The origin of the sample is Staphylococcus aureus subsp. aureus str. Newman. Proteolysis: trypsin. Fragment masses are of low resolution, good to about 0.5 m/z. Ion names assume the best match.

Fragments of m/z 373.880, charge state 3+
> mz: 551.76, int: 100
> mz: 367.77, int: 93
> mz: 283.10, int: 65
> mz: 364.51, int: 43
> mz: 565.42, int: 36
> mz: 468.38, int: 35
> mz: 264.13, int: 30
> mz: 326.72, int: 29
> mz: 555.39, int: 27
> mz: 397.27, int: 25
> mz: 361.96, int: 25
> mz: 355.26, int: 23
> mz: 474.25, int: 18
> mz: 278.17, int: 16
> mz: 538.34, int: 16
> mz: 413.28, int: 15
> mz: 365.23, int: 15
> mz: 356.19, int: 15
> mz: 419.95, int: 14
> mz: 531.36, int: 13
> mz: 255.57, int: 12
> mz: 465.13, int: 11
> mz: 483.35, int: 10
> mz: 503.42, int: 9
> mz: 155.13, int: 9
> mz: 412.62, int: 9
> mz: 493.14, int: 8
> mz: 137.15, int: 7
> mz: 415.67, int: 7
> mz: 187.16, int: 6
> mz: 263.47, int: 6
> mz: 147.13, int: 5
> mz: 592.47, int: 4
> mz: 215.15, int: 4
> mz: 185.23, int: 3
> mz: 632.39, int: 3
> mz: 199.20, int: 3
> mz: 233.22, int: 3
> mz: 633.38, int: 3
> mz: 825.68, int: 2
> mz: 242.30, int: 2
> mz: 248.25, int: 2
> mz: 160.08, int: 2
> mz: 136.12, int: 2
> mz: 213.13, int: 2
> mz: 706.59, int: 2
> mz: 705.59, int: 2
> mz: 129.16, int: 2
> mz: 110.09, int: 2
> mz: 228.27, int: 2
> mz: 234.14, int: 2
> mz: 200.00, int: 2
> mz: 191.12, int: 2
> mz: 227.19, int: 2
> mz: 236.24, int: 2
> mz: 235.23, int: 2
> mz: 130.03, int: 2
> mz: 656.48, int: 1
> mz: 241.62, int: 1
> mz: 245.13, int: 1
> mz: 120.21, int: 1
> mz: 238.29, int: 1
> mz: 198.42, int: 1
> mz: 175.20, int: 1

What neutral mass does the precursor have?
With 1.00728 as the proton mass, (m/z − 1.00728) × 3 = 1118.618 Da.

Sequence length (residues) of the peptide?
9 residues in total.

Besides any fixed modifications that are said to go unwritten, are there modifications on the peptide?
Yes, the peptide carries a heavy SILAC label on R2 and a heavy SILAC label on K9.

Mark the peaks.
| m/z | ion |
|---|---|
| 155.13 | y1 |
| 397.27 | y3 |
| 199.20 | y3^2 |
| 468.38 | y4 |
| 565.42 | y5 |
| 283.10 | y5^2 |
| 364.51 | y6^2 |
| 413.28 | y7^2 |
| 555.39 | b4 |
| 326.72 | b5^2 |
| 483.35 | b8^2 |
| 137.15 | y1-18 |
| 538.34 | b4-17 |
| 474.25 | b8-18^2 |
| 278.17 | b4^2 or b2-17 |
| 136.12 | imm. Y |

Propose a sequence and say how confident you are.
QR(+10.01)PYPALEK(+8.01)
Match probability: 99%